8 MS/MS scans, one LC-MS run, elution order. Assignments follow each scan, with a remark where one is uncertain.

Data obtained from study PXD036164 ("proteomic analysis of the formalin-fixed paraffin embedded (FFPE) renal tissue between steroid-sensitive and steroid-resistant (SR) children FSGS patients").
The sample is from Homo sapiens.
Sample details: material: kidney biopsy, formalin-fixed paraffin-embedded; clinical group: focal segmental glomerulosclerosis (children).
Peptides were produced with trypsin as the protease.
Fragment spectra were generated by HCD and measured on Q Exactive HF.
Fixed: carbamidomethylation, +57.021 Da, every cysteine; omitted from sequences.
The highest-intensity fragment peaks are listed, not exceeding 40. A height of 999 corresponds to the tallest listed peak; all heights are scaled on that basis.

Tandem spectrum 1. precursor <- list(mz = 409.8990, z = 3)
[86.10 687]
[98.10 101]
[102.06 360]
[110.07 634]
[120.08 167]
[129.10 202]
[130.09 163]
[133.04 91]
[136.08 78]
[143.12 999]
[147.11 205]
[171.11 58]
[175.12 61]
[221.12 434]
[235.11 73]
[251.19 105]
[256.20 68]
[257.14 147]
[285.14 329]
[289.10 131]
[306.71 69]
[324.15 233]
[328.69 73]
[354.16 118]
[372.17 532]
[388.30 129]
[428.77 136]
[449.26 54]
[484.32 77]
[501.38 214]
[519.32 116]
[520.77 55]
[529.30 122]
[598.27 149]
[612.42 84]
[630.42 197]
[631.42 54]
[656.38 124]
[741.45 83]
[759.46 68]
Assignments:
147.11	y1
388.30	y3
501.38	y4
251.19	y4^2+
630.42	y5
759.46	y6
428.77	y7^2+
285.14	b2
372.17	b3
235.11	b4^2+
598.27	b5
129.10	y1-H2O
130.09	y1-NH3
612.42	y5-H2O
306.71	y5-H2O^2+
741.45	y6-H2O
354.16	b3-H2O
257.14	a2
256.20	internal LK(+14.02)
86.10	immonium L/I
102.06	immonium E
110.07	immonium H
120.08	immonium F
ID: HFSPEELK(+14.02)VK
Confidence: very likely, 90%
Modified residues: methylation on K8 | Molecular formula: C57H90N14O16 | Bond coverage: 7 of 9 | Protein: Alpha-crystallin B chain (CRYAB, P02511) | Observed mass: 1226.675 Da | Residues whose order the peaks leave open: H1-F2, K8-V9

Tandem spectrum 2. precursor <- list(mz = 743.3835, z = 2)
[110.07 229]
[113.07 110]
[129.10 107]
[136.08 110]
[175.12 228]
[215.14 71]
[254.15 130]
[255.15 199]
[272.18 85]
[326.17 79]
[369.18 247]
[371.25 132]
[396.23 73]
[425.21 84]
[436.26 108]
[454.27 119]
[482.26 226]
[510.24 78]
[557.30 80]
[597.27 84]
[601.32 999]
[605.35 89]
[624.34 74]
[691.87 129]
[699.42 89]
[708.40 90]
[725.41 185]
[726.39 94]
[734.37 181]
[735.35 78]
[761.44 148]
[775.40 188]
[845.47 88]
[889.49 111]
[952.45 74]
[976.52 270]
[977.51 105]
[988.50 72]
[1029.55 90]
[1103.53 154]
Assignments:
175.12	y1
371.25	y3
605.35	y5
761.44	y7
889.49	y8
976.52	y9
557.30	y10^2+
597.27	b6
952.45	b10
734.37	precursor-H2O^2+
110.07	immonium H
136.08	immonium Y
ID: (+27.99)-LSGSHSQGVAYPVR
Confidence: likely, 80%
Observed mass: 1484.752 Da

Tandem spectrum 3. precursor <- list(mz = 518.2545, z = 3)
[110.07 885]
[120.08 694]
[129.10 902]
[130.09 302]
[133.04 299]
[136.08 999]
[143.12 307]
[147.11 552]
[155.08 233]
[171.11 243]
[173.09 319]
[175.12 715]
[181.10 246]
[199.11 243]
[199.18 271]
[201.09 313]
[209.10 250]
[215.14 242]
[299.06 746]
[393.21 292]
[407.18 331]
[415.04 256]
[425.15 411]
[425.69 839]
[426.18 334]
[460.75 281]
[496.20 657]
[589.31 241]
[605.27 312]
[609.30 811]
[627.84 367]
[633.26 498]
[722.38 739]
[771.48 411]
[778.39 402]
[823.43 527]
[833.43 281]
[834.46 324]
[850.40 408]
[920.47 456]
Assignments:
175.12	y1
609.30	y5
722.38	y6
823.43	y7
920.47	y8
460.75	y8^2+
425.15	b3
496.20	b4
633.26	b5
407.18	b7-H2O^2+
605.27	a5
110.07	immonium H
120.08	immonium F
133.04	immonium C(cam)
ID: (+27.99)-VCHAHPTLSEAFR
Confidence: very likely, 90%
Modified residues: formylation on the N-terminus | Molecular formula: C67H101N21O20S | Bond coverage: 7 of 12 | Protein: Dihydrolipoyl dehydrogenase, mitochondrial (DLD, P09622) | Observed mass: 1551.742 Da | Residues whose order the peaks leave open: V1-H3, S9-F12

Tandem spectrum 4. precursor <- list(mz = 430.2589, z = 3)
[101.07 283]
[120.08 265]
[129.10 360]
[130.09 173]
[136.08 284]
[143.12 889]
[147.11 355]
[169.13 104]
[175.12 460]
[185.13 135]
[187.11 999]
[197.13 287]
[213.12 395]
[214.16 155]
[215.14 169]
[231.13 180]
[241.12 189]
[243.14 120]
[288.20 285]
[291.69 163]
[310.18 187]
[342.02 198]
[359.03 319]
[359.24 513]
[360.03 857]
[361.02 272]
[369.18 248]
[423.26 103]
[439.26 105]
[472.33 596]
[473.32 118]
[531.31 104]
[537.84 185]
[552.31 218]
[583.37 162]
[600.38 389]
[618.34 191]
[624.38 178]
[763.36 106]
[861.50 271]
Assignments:
147.11	y1
310.18	y2
423.26	y3
552.31	y4
861.50	y7
537.84	y9^2+
624.38	b6
129.10	y1-H2O
130.09	y1-NH3
187.11	a2
439.26	internal PVIE
136.08	immonium Y
ID: DVAK(+14.02)PVIELYK
Confidence: very likely, 85%
Modified residues: methylation on K4 | Molecular formula: C61H101N13O17 | Bond coverage: 7 of 10 | Protein: Adenylate kinase 4, mitochondrial (AK4, P27144) | Observed mass: 1287.755 Da | Residues whose order the peaks leave open: D1-V2, A3-K4, P5-V6

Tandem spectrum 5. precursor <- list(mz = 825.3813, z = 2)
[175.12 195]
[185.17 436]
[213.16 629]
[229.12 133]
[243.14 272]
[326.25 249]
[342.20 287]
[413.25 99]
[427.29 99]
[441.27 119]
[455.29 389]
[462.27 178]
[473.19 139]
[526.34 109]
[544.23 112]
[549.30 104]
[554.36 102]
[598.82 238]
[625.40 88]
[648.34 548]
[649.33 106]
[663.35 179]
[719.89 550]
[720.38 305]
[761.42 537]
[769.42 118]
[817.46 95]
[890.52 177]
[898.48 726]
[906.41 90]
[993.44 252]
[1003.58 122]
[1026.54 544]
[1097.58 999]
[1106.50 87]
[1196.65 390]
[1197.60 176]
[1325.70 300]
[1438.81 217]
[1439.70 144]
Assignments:
175.12	y1
906.41	y8
993.44	y9
229.12	b2
473.19	b4
544.23	b5
ID: (+27.99)-SLEDALSSDTSGHFR
Confidence: long shot, 25%
Alternatives: S(+27.99)LEDALSSDTSGHFR (long shot, 5%)
The site of the modification is ambiguous.
Observed mass: 1648.748 Da

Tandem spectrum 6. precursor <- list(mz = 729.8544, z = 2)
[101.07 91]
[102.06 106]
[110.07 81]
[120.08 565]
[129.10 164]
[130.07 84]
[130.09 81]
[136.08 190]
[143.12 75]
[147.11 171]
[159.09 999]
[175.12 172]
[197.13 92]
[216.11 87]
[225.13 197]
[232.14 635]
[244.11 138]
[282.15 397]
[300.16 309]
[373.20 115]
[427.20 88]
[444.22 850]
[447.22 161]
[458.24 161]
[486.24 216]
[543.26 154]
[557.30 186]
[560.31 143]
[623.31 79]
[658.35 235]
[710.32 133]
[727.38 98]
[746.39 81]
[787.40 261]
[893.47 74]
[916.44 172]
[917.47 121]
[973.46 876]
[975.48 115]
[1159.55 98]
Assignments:
175.12	y1
232.14	y2
444.22	y4
557.30	y5
658.35	y6
787.40	y7
916.44	y8
973.46	y9
1159.55	y10
300.16	b3
486.24	b4
543.26	b5
225.13	b2-H2O
282.15	b3-H2O
458.24	a4
216.11	internal GW-CO
244.11	internal GW
102.06	immonium E
159.09	immonium W
ID: (+27.99)-ITGWGEETLPDGR
Confidence: very likely, 90%
Modified residues: formylation on the N-terminus | Molecular formula: C63H95N17O23 | Bond coverage: 9 of 12 | Protein: Tubulointerstitial nephritis antigen-like (TINAGL1, Q9GZM7) | Observed mass: 1457.694 Da | Residues whose order the peaks leave open: I1-G3, P10-D11

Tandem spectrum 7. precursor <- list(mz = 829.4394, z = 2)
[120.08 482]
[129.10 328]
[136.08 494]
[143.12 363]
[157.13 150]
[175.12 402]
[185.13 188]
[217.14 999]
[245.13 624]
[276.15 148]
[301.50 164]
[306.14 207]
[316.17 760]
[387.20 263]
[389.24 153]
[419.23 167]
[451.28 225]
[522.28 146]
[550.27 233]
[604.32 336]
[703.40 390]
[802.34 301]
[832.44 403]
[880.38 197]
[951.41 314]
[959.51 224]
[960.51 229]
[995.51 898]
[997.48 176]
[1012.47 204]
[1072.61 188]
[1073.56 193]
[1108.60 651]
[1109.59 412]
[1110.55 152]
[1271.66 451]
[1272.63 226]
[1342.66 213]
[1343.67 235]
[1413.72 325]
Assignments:
276.15	y2
389.24	y3
604.32	y5
703.40	y6
832.44	y7
995.51	y8
1108.60	y9
1271.66	y10
1342.66	y11
1413.72	y12
245.13	b2
316.17	b3
387.20	b4
550.27	b5
217.14	a2
522.28	a5
157.13	internal LA-CO
185.13	internal LA
306.14	internal AAY
419.23	internal LAAY
136.08	immonium Y
1343.67	y11 M+1
ID: MLAAYLYEVSQLK(+14.02)D
Confidence: likely, 75%
Alternatives: MLAAYLYEVSQLKD(+14.02) (long shot, 15%)
The site of the modification is ambiguous.
Protein: Cytosolic non-specific dipeptidase (CNDP2, Q96KP4) | Observed mass: 1656.864 Da

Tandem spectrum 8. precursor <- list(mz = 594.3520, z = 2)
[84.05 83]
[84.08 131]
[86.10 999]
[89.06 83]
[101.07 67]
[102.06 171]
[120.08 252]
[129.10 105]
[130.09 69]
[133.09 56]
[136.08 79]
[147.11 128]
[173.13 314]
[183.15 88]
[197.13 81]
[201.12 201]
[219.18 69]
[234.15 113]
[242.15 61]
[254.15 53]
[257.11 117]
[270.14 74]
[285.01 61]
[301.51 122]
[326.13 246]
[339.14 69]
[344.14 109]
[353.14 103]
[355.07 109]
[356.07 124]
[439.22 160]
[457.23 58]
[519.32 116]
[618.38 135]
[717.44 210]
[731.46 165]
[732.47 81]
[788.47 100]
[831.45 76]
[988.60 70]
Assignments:
147.11	y1
234.15	y2
519.32	y5
618.38	y6
731.46	y7
257.11	b2
344.14	b3
457.23	b4
129.10	y1-H2O
130.09	y1-NH3
326.13	b3-H2O
439.22	b4-H2O
173.13	internal SL-CO
201.12	internal SL
84.05	immonium E-H2O
84.08	immonium K-NH3
86.10	immonium L/I
102.06	immonium E
ID: (+27.99)-VESLLVTAISK
Confidence: very likely, 90%
Modified residues: formylation on the N-terminus | Molecular formula: C53H94N12O18 | Bond coverage: 7 of 10 | Protein: ATP-dependent RNA helicase DHX15 (DHX15, O43143) | Observed mass: 1186.689 Da | Residues whose order the peaks leave open: V1-E2, T7-I9